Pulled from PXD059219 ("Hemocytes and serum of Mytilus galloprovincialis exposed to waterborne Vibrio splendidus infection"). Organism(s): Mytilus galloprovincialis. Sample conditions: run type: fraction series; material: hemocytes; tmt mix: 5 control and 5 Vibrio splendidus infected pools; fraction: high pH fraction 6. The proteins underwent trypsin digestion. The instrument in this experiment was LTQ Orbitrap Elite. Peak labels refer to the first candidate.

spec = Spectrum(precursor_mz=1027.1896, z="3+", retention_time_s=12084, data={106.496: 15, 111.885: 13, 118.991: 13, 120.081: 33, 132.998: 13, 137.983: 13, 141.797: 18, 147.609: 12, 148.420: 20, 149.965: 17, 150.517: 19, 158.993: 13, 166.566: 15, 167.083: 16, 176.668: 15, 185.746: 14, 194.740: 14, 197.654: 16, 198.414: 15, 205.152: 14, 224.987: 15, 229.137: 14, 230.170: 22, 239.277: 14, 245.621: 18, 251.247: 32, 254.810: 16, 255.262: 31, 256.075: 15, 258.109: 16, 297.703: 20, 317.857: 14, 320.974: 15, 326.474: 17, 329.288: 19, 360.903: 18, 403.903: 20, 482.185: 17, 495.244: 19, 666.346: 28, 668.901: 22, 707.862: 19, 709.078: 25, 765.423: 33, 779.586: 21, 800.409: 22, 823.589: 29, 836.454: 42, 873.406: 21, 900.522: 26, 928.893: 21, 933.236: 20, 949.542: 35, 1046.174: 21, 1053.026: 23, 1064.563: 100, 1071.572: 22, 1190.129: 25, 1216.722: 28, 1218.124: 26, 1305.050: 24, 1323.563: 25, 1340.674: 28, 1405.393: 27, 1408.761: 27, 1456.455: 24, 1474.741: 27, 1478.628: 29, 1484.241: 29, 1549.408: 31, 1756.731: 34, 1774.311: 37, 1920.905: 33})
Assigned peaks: b3 666.346, b4 765.423, b5 836.454, b6 949.542, b7 1064.563, b9 1340.674, immonium F 120.081, intact tag 230.170
Shortlist:
1. (+229.16)-LC(+57.02)YVALDFEQEMQTAATSSSLEK(+229.16), 0.90
Calculated mass: 3078.5295 Da; Explained intensity: 19%; Bond coverage: 6 of 22; Protein: Actin beta/gamma 1 (MGAL_10B046341, A0A8B6ERS1); Species: Mytilus galloprovincialis; Precursor neutral mass: 3078.547 Da